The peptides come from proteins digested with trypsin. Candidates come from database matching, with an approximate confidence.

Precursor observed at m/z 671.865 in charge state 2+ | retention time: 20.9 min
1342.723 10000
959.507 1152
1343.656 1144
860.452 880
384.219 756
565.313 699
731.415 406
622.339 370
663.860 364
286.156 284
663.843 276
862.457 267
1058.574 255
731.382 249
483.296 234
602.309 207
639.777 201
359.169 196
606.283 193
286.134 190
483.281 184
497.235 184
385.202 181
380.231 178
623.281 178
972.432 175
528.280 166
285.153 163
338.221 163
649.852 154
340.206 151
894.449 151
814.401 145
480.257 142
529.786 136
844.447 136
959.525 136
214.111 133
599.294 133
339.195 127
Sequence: VNAVVEELRGEK (confidence 99%)
PTMs: none | Calculated mass: 1341.7252 Da | Explained intensity: 71% | Bond coverage: 6 of 11 | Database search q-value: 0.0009
Labelled peaks: 285.153 b3, 384.219 b4, 480.257 y8++, 483.296 b5, 529.786 y9++, 565.313 y10++, 622.339 y11++, 731.415 y6, 860.452 y7, 959.507 y8, 1058.574 y9, 1342.723 precursor